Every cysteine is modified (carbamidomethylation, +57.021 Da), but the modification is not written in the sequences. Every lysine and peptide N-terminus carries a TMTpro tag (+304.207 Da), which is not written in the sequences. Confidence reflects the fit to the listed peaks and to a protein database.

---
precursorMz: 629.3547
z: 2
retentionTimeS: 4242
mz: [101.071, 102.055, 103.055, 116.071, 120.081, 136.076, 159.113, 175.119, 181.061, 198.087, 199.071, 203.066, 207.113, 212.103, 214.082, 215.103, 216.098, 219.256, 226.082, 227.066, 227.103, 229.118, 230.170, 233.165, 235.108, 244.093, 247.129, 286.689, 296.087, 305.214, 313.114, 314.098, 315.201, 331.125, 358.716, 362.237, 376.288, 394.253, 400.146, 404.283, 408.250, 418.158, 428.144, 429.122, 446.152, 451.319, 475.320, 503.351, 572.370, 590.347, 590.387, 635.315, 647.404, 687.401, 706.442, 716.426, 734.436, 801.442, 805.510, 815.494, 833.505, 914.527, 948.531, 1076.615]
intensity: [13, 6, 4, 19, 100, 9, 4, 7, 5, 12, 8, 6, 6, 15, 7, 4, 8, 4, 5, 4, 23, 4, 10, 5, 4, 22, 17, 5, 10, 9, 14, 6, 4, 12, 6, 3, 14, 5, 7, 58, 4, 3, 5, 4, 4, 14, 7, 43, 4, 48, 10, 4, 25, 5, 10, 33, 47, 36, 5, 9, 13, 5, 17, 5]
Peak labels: 102.055 -> Imm-E, 116.071 -> y1, 227.103 -> y2-H2O, 305.214 -> cleaved tag, 362.237 -> b1, 475.320 -> b2, 590.347 -> b3, 687.401 -> b4, 801.442 -> b5, 914.527 -> b6
Peptide call: GLDPNLVEP
Reliability: almost certain, 99%
PTMs: only the fixed ones
Theoretical neutral mass: 1256.6937 Da
Cleavages seen: 7 of 8
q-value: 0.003
Residues the ladder does not order: V7-E8

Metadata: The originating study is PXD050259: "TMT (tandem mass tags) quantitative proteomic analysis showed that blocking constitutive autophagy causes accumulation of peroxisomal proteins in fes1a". The sample material stems from Arabidopsis thaliana. Experimental condition: material: seedlings; medium: MS solid medium. Enzyme: trypsin. Note that the data were acquired on Q Exactive HF with HCD fragmentation.